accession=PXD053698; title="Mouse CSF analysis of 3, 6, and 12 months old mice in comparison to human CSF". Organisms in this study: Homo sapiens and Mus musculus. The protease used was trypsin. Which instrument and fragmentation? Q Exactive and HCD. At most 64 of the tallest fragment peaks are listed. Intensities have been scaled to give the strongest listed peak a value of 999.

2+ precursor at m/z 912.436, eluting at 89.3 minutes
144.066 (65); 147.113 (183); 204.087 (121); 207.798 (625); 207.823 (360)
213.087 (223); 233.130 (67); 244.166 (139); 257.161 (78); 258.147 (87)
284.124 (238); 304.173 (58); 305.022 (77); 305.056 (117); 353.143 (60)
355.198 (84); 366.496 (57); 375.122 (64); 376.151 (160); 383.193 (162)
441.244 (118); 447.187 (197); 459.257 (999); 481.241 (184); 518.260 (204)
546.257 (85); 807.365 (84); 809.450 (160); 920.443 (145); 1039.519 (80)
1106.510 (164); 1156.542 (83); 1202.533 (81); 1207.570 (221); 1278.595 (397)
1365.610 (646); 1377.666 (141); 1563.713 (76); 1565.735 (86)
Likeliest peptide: YPDAVATWLNPDPSQK with a sodium ion in place of a proton (+21.982 Da) (unlocalised)
Assignment confidence: 90%
Other contenders: none found
Protein: Osteopontin (SPP1, P10451) | Position in protein: 36-51 | Measured neutral mass: 1822.857 Da
Fragment annotation: 459.26 [y_4], 1365.61 [b_12], 1278.60 [y_11], 284.12 [int PDA], 213.09 [int PD], 1207.57 [y_10], 518.26 [a_5], 447.19 [b_4], 147.11 [y_1], 1106.51 [y_9], 383.19 [int PDAV], 376.15 [b_3], 920.44 [y_8], 1377.67 [y_12], 441.24 [y_4-H2O], 258.15 [y_2-NH3], 546.26 [b_5], 807.37 [y_7], 257.16 [y_2-H2O], 233.13 [a_2]